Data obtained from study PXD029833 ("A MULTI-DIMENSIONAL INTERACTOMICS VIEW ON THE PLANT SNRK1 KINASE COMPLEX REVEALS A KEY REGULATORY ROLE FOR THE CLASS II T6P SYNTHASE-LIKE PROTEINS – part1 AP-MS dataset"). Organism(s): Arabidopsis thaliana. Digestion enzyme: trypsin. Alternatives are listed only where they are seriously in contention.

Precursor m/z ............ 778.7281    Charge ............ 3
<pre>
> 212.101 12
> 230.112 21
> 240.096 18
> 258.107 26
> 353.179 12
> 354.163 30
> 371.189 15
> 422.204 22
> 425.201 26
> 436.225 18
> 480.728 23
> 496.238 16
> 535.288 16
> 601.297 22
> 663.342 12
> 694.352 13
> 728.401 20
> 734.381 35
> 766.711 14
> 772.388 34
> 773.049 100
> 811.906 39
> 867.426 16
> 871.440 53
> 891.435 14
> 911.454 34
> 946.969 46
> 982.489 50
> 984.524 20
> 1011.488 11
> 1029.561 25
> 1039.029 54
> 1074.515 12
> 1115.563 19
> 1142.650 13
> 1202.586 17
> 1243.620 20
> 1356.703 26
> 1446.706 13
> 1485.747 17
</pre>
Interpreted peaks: 230.112 -> a2+; 240.096 -> b2-H2O+; 258.107 -> b2+; 353.179 -> b3-H2O+; 354.163 -> b3-NH3+; 371.189 -> b3+; 422.204 -> y4+; 425.201 -> b4-NH3+; 436.225 -> y8++; 480.728 -> b9-H2O++; 496.238 -> b5-NH3+; 535.288 -> y5+; 601.297 -> b11-H2O++; 663.342 -> y6+; 694.352 -> b7-H2O+; 734.381 -> y7+; 773.049 -> precursor-NH3+++; 811.906 -> y14++; 867.426 -> y15-NH3++; 871.440 -> y8+; 891.435 -> b16-H2O++; 911.454 -> y16++; 946.969 -> y17++; 982.489 -> y18++; 984.524 -> y9+; 1039.029 -> y19++; 1074.515 -> b10-NH3+; 1115.563 -> y10+; 1243.620 -> y11+; 1356.703 -> y12+; 1446.706 -> b13-NH3+; 1485.747 -> y13+
Assignment: QELAAAQHEIQMLHAQIGSMK
Match probability: 99%
Runners-up: none in contention
Formula: C99H164N30O31S2
Precursor mass error: +0.2 ppm
Intensity explained: 85%
Bonds covered: 15 of 20
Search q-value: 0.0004
Order not fixed by the main ion series: Q1-E2, A6-Q7, G18-K21